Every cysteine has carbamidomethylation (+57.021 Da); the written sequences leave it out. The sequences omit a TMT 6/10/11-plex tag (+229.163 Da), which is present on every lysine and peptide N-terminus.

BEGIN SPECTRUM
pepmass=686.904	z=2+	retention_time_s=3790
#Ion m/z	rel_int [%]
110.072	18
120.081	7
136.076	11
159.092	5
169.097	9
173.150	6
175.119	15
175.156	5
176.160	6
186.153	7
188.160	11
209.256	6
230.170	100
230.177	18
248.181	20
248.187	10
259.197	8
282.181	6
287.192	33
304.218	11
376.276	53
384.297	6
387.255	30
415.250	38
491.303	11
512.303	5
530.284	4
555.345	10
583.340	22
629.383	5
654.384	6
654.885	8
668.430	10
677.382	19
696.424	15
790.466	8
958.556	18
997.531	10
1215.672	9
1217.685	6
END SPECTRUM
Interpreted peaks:
376.28,y1 +K
491.30,y2 +D
677.38,y3 +W
790.47,y4 +L
958.56,y6 +PA
287.19,b1 +G
415.25,b2 +Q
512.30,b3 +P
583.34,b4 +A
696.42,b5 +L
997.53,b7 +WD
259.20,a1
387.26,a2
555.35,a4
668.43,a5
169.10,internal-PA
282.18,internal-PAL
159.09,W immonium
230.17,cleaved tag
Top hit: GQPALWDK - very strong
Chemical formula: C58[13C]8H103N13[15N]2O16
Intensity explained: 68%
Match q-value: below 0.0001
Taxon: Homo sapiens
Observed mass: 1371.793 Da

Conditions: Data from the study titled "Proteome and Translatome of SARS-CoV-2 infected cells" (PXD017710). The sample was prepared from Homo sapiens. The sample was digested using trypsin. Mass spectrometer: Q Exactive HF. Fragmentation method: HCD.